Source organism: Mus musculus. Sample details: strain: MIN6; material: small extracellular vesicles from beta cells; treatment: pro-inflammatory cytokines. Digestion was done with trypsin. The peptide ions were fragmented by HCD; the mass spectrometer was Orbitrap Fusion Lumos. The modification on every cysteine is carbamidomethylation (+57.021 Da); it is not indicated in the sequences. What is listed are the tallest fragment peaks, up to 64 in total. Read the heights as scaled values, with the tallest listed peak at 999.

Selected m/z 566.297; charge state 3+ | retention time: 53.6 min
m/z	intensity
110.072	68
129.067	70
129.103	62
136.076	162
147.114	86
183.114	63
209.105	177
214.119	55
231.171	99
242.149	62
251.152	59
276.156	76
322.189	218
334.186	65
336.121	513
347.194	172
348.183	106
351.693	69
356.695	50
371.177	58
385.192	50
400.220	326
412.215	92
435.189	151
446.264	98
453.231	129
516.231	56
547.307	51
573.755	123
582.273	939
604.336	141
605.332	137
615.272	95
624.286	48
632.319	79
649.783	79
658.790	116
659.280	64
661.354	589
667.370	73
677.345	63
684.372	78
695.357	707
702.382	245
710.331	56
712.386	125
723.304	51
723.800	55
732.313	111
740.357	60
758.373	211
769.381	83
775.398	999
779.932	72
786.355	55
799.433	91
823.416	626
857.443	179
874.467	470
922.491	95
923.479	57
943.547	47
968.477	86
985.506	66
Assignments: y1 147.114, y2 276.156, y3 347.194, y4 446.264, y5 547.307, y6 604.336, y7 661.354, y8 775.398, y9 874.467, b2 209.105, b3 322.189, b4 453.231, b5 582.273, b6 695.357, b6^2 348.183, b7 823.416, b7^2 412.215, b8 922.491, y1-H2O 129.103, y8-NH3 758.373, y9-NH3 857.443, y10-NH3 985.506, b6-H2O 677.345, internal VN 214.119, internal IQ 242.149, internal HL 251.152, H immonium 110.072
Possible peptides:
* AHLMEIQVNGGTVAEK 0.99
Monoisotopic mass: 1695.8614 Da
Bond coverage: 14 of 15
Source protein: Large ribosomal subunit protein uL3 (Rpl3, P27659)
Position in protein: 178-193
Taxon: Mus musculus
Precursor neutral mass: 1695.869 Da
Order not fixed by the main ion series: A1-H2